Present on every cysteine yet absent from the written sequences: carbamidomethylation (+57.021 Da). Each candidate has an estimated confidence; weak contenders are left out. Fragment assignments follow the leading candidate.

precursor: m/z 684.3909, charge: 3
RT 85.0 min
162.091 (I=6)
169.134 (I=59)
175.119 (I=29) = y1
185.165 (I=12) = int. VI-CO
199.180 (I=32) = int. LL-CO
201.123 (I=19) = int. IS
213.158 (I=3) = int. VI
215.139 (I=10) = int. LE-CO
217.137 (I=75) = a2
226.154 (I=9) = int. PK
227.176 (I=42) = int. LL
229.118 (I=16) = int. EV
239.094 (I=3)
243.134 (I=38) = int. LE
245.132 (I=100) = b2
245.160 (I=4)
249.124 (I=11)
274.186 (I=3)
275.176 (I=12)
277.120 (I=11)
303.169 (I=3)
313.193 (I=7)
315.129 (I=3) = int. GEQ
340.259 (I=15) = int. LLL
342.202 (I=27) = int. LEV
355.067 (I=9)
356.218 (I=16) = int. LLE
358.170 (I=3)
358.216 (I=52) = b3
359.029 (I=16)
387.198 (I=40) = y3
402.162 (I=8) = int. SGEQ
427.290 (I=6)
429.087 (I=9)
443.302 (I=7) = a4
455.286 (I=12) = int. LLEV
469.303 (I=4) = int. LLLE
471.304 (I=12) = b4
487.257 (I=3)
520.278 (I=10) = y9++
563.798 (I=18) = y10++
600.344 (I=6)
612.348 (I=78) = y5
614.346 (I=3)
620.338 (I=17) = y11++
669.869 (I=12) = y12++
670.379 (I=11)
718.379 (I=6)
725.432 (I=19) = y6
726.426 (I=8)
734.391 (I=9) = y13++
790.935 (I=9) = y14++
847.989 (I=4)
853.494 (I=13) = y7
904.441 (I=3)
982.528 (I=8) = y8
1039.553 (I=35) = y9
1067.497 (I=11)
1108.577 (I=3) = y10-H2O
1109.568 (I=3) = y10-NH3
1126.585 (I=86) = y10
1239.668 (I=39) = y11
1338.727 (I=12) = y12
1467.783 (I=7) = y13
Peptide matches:
  LMLLLEVISGEQLPKPDR [confident]
Modified residues: none | Formula: C92H159N23O27S | Calculated monoisotopic mass: 2050.1496 Da | Cleavages seen: 14 of 17 | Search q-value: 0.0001 | From protein: F-actin cross-linking protein (DPMN_090261, A0A9D4KXE1) | Organism: Dreissena polymorpha | Precursor neutral mass: 2050.151 Da

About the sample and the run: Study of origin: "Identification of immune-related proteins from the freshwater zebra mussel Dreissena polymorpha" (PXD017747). Species: Dreissena polymorpha. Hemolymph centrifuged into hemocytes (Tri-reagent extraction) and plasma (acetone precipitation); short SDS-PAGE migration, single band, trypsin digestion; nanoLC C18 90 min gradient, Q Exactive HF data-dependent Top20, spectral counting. Protein digestion was performed with trypsin. Analysis was carried out on Q Exactive HF.